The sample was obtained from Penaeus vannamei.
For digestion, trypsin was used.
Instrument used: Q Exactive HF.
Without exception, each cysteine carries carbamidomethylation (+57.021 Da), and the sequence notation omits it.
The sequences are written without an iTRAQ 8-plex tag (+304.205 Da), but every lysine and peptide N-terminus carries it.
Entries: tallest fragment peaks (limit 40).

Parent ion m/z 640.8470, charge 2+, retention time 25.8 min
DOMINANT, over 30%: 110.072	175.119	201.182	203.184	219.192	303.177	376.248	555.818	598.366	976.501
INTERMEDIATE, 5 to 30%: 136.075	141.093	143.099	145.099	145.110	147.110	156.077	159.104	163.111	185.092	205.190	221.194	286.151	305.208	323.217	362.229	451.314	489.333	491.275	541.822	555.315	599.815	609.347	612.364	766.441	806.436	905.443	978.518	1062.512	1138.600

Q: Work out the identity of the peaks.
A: 175.119 [y1]; 303.177 [y2]; 905.443 [y7]; 376.248 [b1]; 489.333 [b2]; 766.441 [b4]; 978.518 [b6]; 286.151 [y2-NH3]; 136.075 [imm. Y]

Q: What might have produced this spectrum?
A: ALYNPDQR
Confidence in the match: 0.99
Other candidates: none found

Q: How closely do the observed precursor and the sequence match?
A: -2.6 ppm, based on a calculated m/z of 640.8487.

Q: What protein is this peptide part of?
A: dynamin GTPase (C7M84_007101, A0A3R7MEP2), residues 465 to 472.

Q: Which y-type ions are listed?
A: y1, y2 and y7.

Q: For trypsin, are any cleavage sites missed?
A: None were missed.